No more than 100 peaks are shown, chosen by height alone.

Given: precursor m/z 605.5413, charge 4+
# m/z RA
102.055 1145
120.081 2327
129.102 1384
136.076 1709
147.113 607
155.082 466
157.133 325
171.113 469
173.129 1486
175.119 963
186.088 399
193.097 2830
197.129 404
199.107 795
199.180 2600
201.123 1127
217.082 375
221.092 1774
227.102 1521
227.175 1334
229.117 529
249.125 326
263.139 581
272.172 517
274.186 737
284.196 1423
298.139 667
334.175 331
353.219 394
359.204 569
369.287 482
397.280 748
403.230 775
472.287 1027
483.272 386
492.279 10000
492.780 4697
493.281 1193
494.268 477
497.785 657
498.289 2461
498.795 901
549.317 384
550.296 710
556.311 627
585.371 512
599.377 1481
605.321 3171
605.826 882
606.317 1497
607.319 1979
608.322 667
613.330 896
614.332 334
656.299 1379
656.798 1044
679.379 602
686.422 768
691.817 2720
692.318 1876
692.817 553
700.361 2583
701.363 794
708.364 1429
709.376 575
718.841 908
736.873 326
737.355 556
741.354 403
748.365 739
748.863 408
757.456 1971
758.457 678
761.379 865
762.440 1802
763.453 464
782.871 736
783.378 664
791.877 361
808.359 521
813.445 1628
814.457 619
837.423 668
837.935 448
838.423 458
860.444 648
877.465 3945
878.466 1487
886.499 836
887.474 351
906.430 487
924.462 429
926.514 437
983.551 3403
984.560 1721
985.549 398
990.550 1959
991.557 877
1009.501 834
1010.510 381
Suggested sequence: DSGNSLREHVTDAISETGFEVR
ID confidence: fairly high
Mods: none | Share of listed intensity explained: 20% | Cleavages seen: 10 of 21 | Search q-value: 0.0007 | Source protein: Universal stress response protein (RL1872, Q1MI44) | Location: 70-91 | Organism: Rhizobium johnstonii | Neutral mass: 2418.136 Da
Assignments: 102.055 [Imm-E] | 120.081 [Imm-F] | 175.119 [y1] | 274.186 [y2] | 403.230 [y3] | 550.296 [y4] | 607.319 [y5] | 608.322 [y5 iso1] | 656.299 [b12(2+)] | 656.798 [b12(2+) iso1] | 691.817 [b13(2+)] | 692.318 [b13(2+) iso1] | 692.817 [b13(2+) iso2] | 708.364 [y6] | 748.365 [b14(2+)] | 748.863 [b14(2+) iso1] | 782.871 [b15-H2O(2+)] | 783.378 [b15-H2O(2+) iso1] | 791.877 [b15(2+)] | 837.423 [y7] | 838.423 [y7 iso1] | 906.430 [y8-H2O]
Further peaks fit a co-eluting peptide: LGLLLSGPPGTGK (2+, m/z 605.36): 147.113 [y1] | 171.113 [b2] | 284.196 [b3] | 397.280 [b4] | 556.311 [y6] | 613.330 [y7] | 700.361 [y8] | 813.445 [y9]

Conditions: Digestion: trypsin. Measured on Orbitrap Exploris 480 (HCD).